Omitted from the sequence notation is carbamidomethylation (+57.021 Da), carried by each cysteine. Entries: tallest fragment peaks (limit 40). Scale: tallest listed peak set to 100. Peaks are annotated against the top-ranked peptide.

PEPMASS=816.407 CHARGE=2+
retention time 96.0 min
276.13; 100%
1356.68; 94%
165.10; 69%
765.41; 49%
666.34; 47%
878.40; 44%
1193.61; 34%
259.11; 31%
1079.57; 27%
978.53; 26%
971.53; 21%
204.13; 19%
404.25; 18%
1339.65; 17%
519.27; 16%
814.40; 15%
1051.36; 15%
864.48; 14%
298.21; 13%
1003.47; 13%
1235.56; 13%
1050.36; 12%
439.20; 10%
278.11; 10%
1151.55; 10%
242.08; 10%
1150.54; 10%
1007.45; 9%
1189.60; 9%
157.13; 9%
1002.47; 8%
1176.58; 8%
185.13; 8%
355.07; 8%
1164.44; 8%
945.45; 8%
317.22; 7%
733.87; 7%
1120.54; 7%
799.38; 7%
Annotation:
ion	m/z
y2+	204.13
b2-NH3+	259.11
b2+	276.13
int YN	278.11
y3+	317.22
y4+	404.25
b3+	439.20
y5+	519.27
y6+	666.34
y13-H2O++	733.87
y7+	765.41
y8+	864.48
y9+	978.53
y10+	1079.57
y11-NH3+	1176.58
y11+	1193.61
y12-NH3+	1339.65
y12+	1356.68
Top candidate: FQYNTNVVFDSLGK
Chance of being right: 0.99
Modifications: none | Formula: C75H110N18O23 | Calculated monoisotopic mass: 1630.7991 Da | Backbone bonds with an ion: 11 of 13 | Order not fixed by the main ion series: F1-Q2, G13-K14

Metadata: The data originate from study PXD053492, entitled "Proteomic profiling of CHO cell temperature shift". This one is from Cricetulus griseus. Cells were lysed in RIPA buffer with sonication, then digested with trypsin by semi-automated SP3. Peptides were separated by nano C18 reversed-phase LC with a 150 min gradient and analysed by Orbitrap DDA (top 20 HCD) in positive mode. Sample conditions: strain: CHO-K1 (monoclonal antibody producing); material: cells; medium: SFM-II; treatment: temperature shift to 31 °C. Digest: trypsin. The measurements used Orbitrap Eclipse as the mass spectrometer and HCD for fragmentation.